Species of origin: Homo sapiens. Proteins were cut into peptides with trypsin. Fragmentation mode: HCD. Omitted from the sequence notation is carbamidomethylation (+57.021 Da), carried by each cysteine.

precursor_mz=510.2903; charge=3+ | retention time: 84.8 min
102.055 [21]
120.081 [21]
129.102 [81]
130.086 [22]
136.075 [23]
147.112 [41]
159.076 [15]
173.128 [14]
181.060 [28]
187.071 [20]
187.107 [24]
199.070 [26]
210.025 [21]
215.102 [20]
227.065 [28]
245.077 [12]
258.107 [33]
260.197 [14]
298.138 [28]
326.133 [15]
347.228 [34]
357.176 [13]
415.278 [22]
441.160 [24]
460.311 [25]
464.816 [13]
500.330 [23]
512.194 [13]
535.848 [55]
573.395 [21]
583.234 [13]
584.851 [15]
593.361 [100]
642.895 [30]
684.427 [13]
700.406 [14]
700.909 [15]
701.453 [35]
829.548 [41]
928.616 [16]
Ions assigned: 147.112: y1+ +K; 260.197: y2+ +L; 347.228: y3+ +S; 460.311: y4+ +L; 573.395: y5+ +L; 701.453: y6+ +Q; 829.548: y7+ +K; 415.278: y7++; 928.616: y8+ +V; 464.816: y8++; 500.330: y9++ +A; 535.848: y10++ +A; 593.361: y11++ +D; 642.895: y12++ +V; 700.406: y13++ +D; 245.077: b2+ +ED; 129.102: y1-H2O+; 130.086: y1-NH3+; 684.427: y6-NH3+; 584.851: y11-NH3++; 227.065: b2-H2O+; 326.133: b3-H2O+; 441.160: b4-H2O+; 512.194: b5-H2O+; 583.234: b6-H2O+; 102.055: a1+; 159.076: int. DA-CO; 187.071: int. DA; 187.107: int. DV-CO; 215.102: int. DV; 258.107: int. DAA; 357.176: int. VDAA; 700.909: y13++ isotope
Sequence: EDVDAAVKQLLSLK
Confidence: very strong
Elemental formula: C67H117N17O23 | Error: -1.1 ppm | Share of listed intensity explained: 85% | Taxon: Homo sapiens | Neutral mass: 1527.849 Da | Stretches of unproven order: none